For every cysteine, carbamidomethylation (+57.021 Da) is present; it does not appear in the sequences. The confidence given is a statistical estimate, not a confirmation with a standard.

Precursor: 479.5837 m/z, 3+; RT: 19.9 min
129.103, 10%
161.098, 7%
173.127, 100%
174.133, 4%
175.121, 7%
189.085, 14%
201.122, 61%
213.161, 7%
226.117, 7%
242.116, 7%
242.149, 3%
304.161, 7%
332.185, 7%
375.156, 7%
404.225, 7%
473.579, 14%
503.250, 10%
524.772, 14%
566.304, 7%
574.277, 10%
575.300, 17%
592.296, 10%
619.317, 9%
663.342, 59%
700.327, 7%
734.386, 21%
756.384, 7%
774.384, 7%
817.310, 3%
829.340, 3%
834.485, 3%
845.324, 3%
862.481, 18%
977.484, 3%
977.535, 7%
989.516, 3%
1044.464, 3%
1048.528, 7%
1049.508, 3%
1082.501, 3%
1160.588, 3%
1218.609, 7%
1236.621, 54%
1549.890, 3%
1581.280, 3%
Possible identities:
* SLSTADKAPYVER - high
Modified residues: none; Calculated monoisotopic mass: 1435.7307 Da; Mass error: -1.0 ppm; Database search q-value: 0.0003; Neutral mass: 1435.729 Da; Residues whose order the peaks leave open: S1-L2, A5-D6, Y10-V11
Assigned peaks:
mz,ion
173.127,a2
175.121,y1
201.122,b2
304.161,y2
473.579,p-H2O³⁺
524.772,y9²⁺
566.304,y4
575.300,y10²⁺
663.342,y5
734.386,y6
756.384,b8-H2O
862.481,y7
1048.528,y9
1218.609,y11-H2O
1236.621,y11

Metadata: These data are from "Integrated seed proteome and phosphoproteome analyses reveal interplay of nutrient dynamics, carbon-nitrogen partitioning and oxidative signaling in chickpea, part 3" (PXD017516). Source species: Cicer arietinum. The protein sample was treated with trypsin for digestion. The experiment used TripleTOF 6600 as its mass spectrometer.